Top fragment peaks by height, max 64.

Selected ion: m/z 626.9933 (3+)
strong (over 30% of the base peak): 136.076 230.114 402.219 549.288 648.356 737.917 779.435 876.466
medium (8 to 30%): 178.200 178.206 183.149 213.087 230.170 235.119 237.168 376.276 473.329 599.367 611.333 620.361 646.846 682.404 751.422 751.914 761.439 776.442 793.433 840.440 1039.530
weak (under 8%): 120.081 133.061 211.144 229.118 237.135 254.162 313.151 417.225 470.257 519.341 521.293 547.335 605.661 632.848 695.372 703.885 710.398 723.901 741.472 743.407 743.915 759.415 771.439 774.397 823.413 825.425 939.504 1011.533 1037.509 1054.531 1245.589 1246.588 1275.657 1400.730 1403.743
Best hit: (+229.16)-GDFVLDYPRPIM(+15.99)PN (prob. 0.99)
Mods: a TMT 6/10/11-plex tag on the N-terminus and oxidation on M12 | Chemical formula: C83[13C]4H132N19[15N]O24S | Intensity explained: 66% | Bond coverage: 11 of 13 | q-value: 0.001 | Neutral mass: 1877.958 Da
Assignments:
y1+: 133.06
y2+: 230.11
y7+: 840.44
b2+: 402.22
b3+: 549.29
b4+: 648.36
b5+: 761.44
b6+: 876.47
b7+: 1039.53
b9++: 646.85
b10++: 695.37
b11++: 751.91
b12++: 825.43
y2-NH3+: 213.09
y3-CH4SO+: 313.15
y7-CH4SO+: 776.44
y7-NH3+: 823.41
y8-CH4SO+: 939.50
y9-CH4SO+: 1054.53
b9-NH3+: 1275.66
b11-NH3++: 743.41
a3+: 521.29
a4+: 620.36
a7+: 1011.53
p-CH4SO+++: 605.66
int. PI-CO: 183.15
int. PI: 211.14
int. LD: 229.12
int. PR: 254.16
int. YPR: 417.23
int. PRPIM(+15.99): 611.33
imm F: 120.08
imm Y: 136.08
tag ion: 230.17
b11-NH3++ iso1: 743.92

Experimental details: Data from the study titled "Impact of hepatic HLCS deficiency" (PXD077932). The sample under study is from Mus musculus. Recorded for this sample: run type: fraction series; material: liver; genotype: Hlcs floxed; time: 24 h fasted; tmt mix: eGFP-injected control and iCre-injected Hlcs liver knockout; fraction: 2. enzyme=trypsin. Instrument = Orbitrap Fusion Lumos; fragmentation = HCD.